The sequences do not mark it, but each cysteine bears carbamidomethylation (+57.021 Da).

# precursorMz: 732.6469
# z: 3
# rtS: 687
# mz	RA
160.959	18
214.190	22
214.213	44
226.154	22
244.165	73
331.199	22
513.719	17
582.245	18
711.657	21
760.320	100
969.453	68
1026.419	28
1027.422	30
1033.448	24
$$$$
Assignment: RGGGETSDHEHPVDM(+15.99)EDSPK, 0.90
Mods: oxidation on M15; Molecular formula: C87H134N28O37S; Explained intensity: 79%; Bond coverage: 5 of 19; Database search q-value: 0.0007; Source protein: PH domain-containing protein (DPMN_015267, A0A9D4S5E9); Residues: 10-29; Taxon: Dreissena polymorpha
Fragment matches: 226.154 y2-H2O, 244.165 y2, 331.199 y3, 513.719 b10^2, 582.245 b11^2, 760.320 b8, 969.453 y9-CH4SO, 1026.419 b10, 1027.422 b10+i, 1033.448 y9

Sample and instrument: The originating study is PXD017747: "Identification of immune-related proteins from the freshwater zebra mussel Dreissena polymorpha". Sampled organism(s): Dreissena polymorpha. The peptides come from proteins digested with trypsin. Mass spectrometer used: Q Exactive HF.